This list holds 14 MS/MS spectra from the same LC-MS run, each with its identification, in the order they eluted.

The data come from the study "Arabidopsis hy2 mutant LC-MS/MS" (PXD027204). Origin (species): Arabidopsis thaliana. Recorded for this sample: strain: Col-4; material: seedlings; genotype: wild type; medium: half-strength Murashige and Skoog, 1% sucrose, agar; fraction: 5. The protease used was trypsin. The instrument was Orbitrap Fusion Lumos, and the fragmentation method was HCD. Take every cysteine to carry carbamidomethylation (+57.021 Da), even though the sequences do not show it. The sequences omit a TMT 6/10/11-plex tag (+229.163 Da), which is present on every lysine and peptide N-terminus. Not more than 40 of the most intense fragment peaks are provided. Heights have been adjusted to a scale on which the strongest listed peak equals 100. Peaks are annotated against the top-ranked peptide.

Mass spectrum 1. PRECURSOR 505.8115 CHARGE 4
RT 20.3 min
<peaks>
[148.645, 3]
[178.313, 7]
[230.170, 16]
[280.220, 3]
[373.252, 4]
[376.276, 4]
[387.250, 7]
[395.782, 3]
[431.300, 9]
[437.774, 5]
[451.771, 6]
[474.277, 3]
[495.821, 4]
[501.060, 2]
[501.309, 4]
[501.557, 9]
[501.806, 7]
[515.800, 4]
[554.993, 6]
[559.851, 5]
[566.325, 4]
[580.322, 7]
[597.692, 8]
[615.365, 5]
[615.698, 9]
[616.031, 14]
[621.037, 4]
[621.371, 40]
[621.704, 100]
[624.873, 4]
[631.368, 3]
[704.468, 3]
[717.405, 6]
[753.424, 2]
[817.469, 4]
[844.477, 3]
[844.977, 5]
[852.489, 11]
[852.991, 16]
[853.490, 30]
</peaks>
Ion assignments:
  376.276 y(1)
  395.782 y(3)++
  431.300 y(4)++
  495.821 y(5)++
  559.851 y(6)++
  717.405 y(9)++
  387.250 b(3)++
  451.771 b(4)++
  515.800 b(5)++
  580.322 b(6)++
  615.365 y(7)-H2O++
  501.309 p-H2O++++
  501.557 p-NH3++++
  230.170 intact tag
  501.806 p-NH3++++ isotope
Leading candidate: KGEEQEAGKK
How sure: 0.99
Alternatives: none close
Share of listed intensity explained: 24%
Order not fixed by the main ion series: G2-E3, G8-K9

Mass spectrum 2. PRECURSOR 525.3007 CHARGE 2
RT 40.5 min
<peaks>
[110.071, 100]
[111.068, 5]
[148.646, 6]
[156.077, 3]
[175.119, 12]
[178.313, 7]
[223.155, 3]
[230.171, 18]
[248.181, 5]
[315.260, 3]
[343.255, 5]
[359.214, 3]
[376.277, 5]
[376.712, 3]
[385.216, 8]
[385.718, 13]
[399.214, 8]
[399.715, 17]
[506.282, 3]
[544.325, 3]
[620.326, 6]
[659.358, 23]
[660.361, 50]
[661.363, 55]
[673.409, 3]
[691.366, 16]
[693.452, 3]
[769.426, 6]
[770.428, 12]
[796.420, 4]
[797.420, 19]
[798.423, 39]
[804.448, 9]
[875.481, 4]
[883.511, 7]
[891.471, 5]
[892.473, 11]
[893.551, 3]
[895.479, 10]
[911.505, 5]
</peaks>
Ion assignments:
  175.119 y(1)
  544.325 y(5)
  359.214 b(1)
  506.282 b(2)
  620.326 b(3)
  691.366 b(4)
  804.448 b(5)
  875.481 b(6)
  230.171 intact tag
Leading candidate: EFNALAR
How sure: 0.90
Alternatives: none close
Share of listed intensity explained: 14%
Order not fixed by the main ion series: none

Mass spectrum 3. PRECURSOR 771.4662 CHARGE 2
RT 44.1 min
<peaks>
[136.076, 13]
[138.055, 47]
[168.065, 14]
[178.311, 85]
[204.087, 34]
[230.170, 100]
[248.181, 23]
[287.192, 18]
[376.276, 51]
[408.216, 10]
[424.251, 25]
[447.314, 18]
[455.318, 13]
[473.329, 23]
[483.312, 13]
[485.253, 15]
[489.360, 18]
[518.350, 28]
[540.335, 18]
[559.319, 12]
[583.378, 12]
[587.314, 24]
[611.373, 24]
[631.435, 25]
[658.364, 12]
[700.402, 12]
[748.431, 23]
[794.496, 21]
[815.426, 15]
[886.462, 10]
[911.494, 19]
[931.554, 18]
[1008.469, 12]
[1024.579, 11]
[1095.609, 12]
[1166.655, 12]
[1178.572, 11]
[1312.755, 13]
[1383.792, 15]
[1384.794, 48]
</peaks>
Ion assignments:
  376.276 y(1)
  447.314 y(2)
  518.350 y(3)
  631.435 y(4)
  794.496 y(5)
  931.554 y(6)
  287.192 b(1)
  483.312 b(3)
  540.335 b(4)
  611.373 b(5)
  748.431 b(6)
  911.494 b(7)
  1024.579 b(8)
  1095.609 b(9)
  1166.655 b(10)
  455.318 a(3)
  583.378 a(5)
  485.253 int(AHYL)
  136.076 immonium Y
  230.170 intact tag
Leading candidate: GPVGAHYLAAK
How sure: 0.99
Alternatives: none close
Share of listed intensity explained: 50%
Order not fixed by the main ion series: P2-V3

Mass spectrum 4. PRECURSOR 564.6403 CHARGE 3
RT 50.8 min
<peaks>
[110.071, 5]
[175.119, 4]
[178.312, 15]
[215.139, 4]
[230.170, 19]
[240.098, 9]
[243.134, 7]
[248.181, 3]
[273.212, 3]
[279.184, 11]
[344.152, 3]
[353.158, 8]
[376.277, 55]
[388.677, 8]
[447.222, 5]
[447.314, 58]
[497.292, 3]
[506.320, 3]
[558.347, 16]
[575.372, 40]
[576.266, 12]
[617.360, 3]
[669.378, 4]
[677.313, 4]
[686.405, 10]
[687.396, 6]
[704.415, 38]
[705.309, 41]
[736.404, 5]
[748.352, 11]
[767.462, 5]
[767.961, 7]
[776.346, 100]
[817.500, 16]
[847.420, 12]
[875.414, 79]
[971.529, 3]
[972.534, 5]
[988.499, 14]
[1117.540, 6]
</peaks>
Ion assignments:
  376.277 y(1)
  447.314 y(2)
  575.372 y(3)
  704.415 y(4)
  817.500 y(5)
  447.222 b(2)
  576.266 b(3)
  705.309 b(4)
  776.346 b(5)
  875.414 b(6)
  988.499 b(7)
  1117.540 b(8)
  558.347 y(3)-NH3
  686.405 y(4)-H2O
  677.313 a(4)
  748.352 a(5)
  847.420 a(6)
  215.139 int(IE-CO)
  243.134 int(IE)
  230.170 intact tag
Leading candidate: GCEEAVIEQAK
How sure: 0.99
Alternatives: none close
Share of listed intensity explained: 83%
Order not fixed by the main ion series: G1-C2

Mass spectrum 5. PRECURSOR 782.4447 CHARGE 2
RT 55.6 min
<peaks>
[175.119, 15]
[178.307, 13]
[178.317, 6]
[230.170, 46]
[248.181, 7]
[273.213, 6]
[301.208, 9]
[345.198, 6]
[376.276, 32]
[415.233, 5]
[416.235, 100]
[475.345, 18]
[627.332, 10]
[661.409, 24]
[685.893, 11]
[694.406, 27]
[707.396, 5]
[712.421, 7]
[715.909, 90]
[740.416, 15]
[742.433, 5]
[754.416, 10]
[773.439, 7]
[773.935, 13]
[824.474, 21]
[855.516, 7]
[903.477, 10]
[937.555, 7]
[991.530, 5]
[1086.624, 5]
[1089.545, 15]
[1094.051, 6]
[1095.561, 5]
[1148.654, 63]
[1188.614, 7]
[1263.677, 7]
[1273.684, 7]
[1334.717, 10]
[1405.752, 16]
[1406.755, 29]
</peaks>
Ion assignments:
  376.276 y(1)
  475.345 y(2)
  661.409 y(4)
  824.474 y(5)
  937.555 y(6)
  1148.654 y(8)
  1263.677 y(9)
  301.208 b(1)
  416.235 b(2)
  627.332 b(4)
  740.416 b(5)
  903.477 b(6)
  1089.545 b(8)
  1188.614 b(9)
  273.213 a(1)
  712.421 a(5)
  773.439 p-H2O++
  773.935 p-NH3++
  230.170 intact tag
Leading candidate: ADPNLYGEVK
How sure: 0.99
Alternatives: none close
Share of listed intensity explained: 59%
Order not fixed by the main ion series: P3-N4, G7-E8

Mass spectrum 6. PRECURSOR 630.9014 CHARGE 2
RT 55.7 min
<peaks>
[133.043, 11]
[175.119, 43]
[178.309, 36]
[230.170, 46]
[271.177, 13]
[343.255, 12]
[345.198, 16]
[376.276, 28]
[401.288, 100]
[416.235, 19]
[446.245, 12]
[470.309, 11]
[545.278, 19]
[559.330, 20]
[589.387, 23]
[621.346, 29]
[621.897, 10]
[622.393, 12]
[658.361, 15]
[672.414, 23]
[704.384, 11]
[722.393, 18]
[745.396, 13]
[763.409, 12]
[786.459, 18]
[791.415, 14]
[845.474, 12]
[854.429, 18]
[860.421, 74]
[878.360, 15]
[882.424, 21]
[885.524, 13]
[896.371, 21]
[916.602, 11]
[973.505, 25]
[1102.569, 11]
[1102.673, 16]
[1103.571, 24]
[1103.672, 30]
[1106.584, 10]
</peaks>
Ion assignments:
  376.276 y(1)
  589.387 y(3)
  916.602 y(6)
  345.198 b(1)
  446.245 b(2)
  559.330 b(3)
  672.414 b(4)
  786.459 b(5)
  885.524 b(6)
  621.897 p-H2O++
  622.393 p-NH3++
  230.170 intact tag
Leading candidate: DTLINVK
How sure: 0.99
Alternatives: none close
Share of listed intensity explained: 26%
Order not fixed by the main ion series: none

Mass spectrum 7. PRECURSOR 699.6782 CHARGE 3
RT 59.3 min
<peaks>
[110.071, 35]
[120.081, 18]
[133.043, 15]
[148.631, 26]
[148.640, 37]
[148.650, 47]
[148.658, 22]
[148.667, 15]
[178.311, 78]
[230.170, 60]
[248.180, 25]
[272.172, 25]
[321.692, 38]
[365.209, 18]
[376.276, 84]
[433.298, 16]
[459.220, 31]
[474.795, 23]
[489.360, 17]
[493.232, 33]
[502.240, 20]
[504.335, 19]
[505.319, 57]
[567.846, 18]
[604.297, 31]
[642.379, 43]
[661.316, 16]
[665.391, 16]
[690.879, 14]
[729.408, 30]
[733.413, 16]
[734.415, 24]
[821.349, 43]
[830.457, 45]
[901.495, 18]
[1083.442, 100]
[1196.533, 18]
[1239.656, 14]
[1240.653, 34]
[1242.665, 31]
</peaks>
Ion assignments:
  376.276 y(1)
  505.319 y(2)
  642.379 y(3)
  321.692 y(3)++
  729.408 y(4)
  365.209 y(4)++
  830.457 y(5)
  901.495 y(6)
  604.297 b(3)
  661.316 b(4)
  821.349 b(5)
  1083.442 b(7)
  1196.533 b(8)
  110.071 immonium H
  120.081 immonium F
  133.043 immonium C(cam)
  230.170 intact tag
Leading candidate: DCVGCFDLATSHEK
How sure: 0.99
Alternatives: none close
Share of listed intensity explained: 53%
Order not fixed by the main ion series: D1-V3, F6-D7

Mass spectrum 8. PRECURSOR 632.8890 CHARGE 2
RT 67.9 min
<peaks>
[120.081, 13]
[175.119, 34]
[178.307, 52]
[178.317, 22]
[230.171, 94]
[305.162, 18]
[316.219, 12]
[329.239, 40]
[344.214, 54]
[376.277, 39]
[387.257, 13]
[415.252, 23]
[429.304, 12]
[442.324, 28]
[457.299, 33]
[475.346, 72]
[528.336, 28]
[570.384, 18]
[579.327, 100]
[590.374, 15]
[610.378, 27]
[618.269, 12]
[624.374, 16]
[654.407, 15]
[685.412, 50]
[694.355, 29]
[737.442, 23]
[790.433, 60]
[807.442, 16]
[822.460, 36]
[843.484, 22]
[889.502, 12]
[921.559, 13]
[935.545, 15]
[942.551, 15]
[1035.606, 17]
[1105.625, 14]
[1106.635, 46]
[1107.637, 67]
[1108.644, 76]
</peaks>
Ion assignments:
  376.277 y(1)
  475.346 y(2)
  590.374 y(3)
  737.442 y(4)
  921.559 y(6)
  344.214 b(1)
  415.252 b(2)
  528.336 b(3)
  790.433 b(5)
  889.502 b(6)
  316.219 a(1)
  387.257 a(2)
  624.374 p-NH3++
  120.081 immonium F
  230.171 intact tag
Leading candidate: NALFDVK
How sure: 0.99
Alternatives: none close
Share of listed intensity explained: 37%
Order not fixed by the main ion series: none
Looks chimeric with: NILDGTVFR (2+), giving y(1) 175.119, b(2) 457.299, b(3) 570.384, y(5) 579.327, b(4) 685.412, y(6) 694.355, y(7) 807.442, b(6) 843.484, b(7) 942.551

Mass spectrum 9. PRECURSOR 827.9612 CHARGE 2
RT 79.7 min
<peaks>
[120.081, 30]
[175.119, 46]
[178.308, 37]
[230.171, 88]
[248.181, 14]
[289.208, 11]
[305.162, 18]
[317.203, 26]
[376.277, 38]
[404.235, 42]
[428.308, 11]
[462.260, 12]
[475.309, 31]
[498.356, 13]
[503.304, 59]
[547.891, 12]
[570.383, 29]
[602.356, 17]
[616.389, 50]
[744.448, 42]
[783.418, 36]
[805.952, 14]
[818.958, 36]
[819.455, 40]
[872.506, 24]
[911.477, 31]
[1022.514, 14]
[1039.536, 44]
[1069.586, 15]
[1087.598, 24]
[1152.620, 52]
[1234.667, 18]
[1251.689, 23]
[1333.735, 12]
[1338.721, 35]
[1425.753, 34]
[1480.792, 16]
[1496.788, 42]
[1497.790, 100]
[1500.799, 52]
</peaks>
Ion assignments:
  175.119 y(1)
  783.418 y(7)
  911.477 y(8)
  1039.536 y(9)
  1152.620 y(10)
  1251.689 y(11)
  1338.721 y(12)
  317.203 b(1)
  404.235 b(2)
  503.304 b(3)
  616.389 b(4)
  744.448 b(5)
  872.506 b(6)
  1087.598 b(9)
  1234.667 b(10)
  1333.735 b(11)
  1480.792 b(12)
  305.162 y(2)-NH3
  1022.514 y(9)-NH3
  1069.586 b(9)-H2O
  289.208 a(1)
  475.309 a(3)
  818.958 p-H2O++
  819.455 p-NH3++
  120.081 immonium F
  230.171 intact tag
Leading candidate: SSVLQQGGTFVFR
How sure: 0.99
Alternatives: none close
Share of listed intensity explained: 67%
Order not fixed by the main ion series: G7-T9

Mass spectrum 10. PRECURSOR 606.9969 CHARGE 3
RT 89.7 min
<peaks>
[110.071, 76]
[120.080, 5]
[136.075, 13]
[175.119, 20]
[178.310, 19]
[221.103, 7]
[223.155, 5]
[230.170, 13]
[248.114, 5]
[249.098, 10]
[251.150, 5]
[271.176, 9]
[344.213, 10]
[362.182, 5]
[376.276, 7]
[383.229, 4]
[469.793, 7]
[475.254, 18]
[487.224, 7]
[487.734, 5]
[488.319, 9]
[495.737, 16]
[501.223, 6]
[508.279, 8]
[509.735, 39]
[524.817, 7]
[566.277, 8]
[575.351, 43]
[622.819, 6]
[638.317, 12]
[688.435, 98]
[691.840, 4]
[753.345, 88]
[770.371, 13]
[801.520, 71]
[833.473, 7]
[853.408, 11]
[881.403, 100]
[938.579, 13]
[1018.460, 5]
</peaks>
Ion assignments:
  175.119 y(1)
  488.319 y(4)
  575.351 y(5)
  688.435 y(6)
  801.520 y(7)
  938.579 y(8)
  469.793 y(8)++
  344.213 b(1)
  475.254 b(2)
  638.317 b(3)
  753.345 b(4)
  881.403 b(5)
  1018.460 b(6)
  509.735 b(6)++
  566.277 b(7)++
  622.819 b(8)++
  271.176 y(2)-NH3
  524.817 y(9)-H2O++
  501.223 b(6)-NH3++
  853.408 a(5)
  223.155 int(HL-CO)
  251.150 int(HL)
  110.071 immonium H
  136.075 immonium Y
  230.170 intact tag
Leading candidate: NMYDQHLLSSILR
How sure: 0.99
Alternatives: none close
Share of listed intensity explained: 85%
Order not fixed by the main ion series: S10-L12

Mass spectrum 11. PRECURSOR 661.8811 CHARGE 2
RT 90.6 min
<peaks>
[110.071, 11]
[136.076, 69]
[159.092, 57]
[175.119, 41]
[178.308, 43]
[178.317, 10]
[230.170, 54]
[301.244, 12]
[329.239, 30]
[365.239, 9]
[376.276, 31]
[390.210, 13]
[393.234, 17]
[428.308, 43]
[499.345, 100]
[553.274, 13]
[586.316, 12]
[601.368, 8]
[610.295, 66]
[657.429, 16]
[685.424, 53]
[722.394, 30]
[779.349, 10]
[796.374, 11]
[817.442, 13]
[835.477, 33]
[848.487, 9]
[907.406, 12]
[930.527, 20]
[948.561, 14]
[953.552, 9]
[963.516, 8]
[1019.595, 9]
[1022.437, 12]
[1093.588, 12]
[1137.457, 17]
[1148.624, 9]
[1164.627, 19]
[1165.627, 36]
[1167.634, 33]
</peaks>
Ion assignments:
  175.119 y(1)
  601.368 y(5)
  817.442 y(7)
  930.527 y(8)
  393.234 b(1)
  722.394 b(4)
  835.477 b(5)
  948.561 b(6)
  1019.595 b(7)
  365.239 a(1)
  136.076 immonium Y
  230.170 intact tag
Leading candidate: YLSELLAER
How sure: 0.99
Alternatives: none close
Share of listed intensity explained: 31%
Order not fixed by the main ion series: S3-E4

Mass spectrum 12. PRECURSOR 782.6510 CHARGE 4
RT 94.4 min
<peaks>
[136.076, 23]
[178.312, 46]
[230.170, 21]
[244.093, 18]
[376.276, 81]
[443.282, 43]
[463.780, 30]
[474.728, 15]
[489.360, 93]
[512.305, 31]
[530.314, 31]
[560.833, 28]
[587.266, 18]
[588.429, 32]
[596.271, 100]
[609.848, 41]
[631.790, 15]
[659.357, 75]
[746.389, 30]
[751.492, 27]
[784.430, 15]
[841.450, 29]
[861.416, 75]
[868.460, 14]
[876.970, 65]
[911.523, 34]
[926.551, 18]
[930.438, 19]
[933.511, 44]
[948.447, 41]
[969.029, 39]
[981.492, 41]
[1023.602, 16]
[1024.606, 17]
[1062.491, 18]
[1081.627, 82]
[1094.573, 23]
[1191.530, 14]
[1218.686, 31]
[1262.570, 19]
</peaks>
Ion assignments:
  376.276 y(1)
  489.360 y(2)
  588.429 y(3)
  751.492 y(4)
  911.523 y(5)
  1024.606 y(6)
  1081.627 y(7)
  1218.686 y(8)
  609.848 y(8)++
  784.430 y(11)++
  841.450 y(12)++
  876.970 y(13)++
  933.511 y(14)++
  969.029 y(15)++
  443.282 b(3)
  530.314 b(4)
  659.357 b(5)
  746.389 b(6)
  861.416 b(7)
  948.447 b(8)
  1062.491 b(9)
  1191.530 b(10)
  1262.570 b(11)
  868.460 y(13)-NH3++
  512.305 b(4)-H2O
  930.438 b(8)-H2O
  244.093 int(NE)
  136.076 immonium Y
  230.170 intact tag
Leading candidate: AAASESDSNEALANTTFHGLCYVLK
How sure: 0.99
Alternatives: none close
Share of listed intensity explained: 76%
Order not fixed by the main ion series: A1-A3, T15-F17

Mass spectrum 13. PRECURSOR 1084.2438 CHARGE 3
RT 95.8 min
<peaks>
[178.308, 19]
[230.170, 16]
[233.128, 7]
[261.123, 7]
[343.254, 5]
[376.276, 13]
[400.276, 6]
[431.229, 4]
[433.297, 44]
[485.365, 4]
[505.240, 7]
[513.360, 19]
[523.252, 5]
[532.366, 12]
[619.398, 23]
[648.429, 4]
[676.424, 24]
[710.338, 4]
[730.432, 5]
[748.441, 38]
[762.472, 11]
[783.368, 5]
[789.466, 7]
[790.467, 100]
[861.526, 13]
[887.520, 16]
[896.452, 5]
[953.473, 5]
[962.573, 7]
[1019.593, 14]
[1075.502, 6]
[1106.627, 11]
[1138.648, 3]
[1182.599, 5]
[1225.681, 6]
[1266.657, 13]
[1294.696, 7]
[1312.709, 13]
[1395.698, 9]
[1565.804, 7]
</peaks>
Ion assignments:
  376.276 y(1)
  433.297 y(2)
  532.366 y(3)
  619.398 y(4)
  748.441 y(5)
  861.526 y(6)
  962.573 y(7)
  1019.593 y(8)
  1106.627 y(9)
  1266.657 y(10)
  1395.698 y(11)
  1565.804 y(13)
  1182.599 y(21)++
  343.254 b(1)
  400.276 b(2)
  513.360 b(3)
  676.424 b(4)
  790.467 b(5)
  887.520 b(6)
  1138.648 b(9)
  1225.681 b(10)
  1312.709 b(11)
  730.432 y(5)-H2O
  1294.696 b(11)-H2O
  485.365 a(3)
  648.429 a(4)
  762.472 a(5)
  233.128 int(PY-CO)
  261.123 int(PY)
  431.229 int(PYLG)
  523.252 int(PPPGSS)
  230.170 intact tag
Leading candidate: LGLYNPPPGSSPYLGLECSGTIESVGK
How sure: 0.99
Alternatives: none close
Share of listed intensity explained: 89%
Order not fixed by the main ion series: P7-G9, P12-L14, G15-L16

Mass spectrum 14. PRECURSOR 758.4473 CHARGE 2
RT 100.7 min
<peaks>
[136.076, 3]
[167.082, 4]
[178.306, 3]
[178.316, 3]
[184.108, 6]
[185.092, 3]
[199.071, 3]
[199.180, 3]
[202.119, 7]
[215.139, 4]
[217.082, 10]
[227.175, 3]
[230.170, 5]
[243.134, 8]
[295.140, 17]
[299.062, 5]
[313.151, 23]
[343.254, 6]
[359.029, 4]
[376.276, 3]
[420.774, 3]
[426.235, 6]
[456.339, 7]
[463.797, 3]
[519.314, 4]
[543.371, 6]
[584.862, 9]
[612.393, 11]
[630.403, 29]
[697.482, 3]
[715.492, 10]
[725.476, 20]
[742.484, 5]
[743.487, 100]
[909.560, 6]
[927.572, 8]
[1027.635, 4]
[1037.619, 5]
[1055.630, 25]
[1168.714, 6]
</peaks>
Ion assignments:
  343.254 b(1)
  456.339 b(2)
  543.371 b(3)
  630.403 b(4)
  743.487 b(5)
  927.572 b(7)
  1055.630 b(8)
  1168.714 b(9)
  217.082 y(2)-H2O
  612.393 b(4)-H2O
  725.476 b(5)-H2O
  909.560 b(7)-H2O
  1037.619 b(8)-H2O
  715.492 a(5)
  1027.635 a(8)
  167.082 int(PS-H2O)
  185.092 int(PS)
  199.180 int(LL-CO)
  215.139 int(LE-CO)
  227.175 int(LL)
  243.134 int(LE)
  295.140 int(PSQ-H2O)
  313.151 int(PSQ)
  426.235 int(LPSQ)
  230.170 intact tag
Leading candidate: LISSLPSQLLES
How sure: 0.99
Alternatives: none close
Share of listed intensity explained: 84%
From protein: Flavin-containing monooxygenase FMO GS-OX5 (FMOGS-OX5, A8MRX0)
Taxon: Arabidopsis thaliana
Order not fixed by the main ion series: P6-S7, L10-S12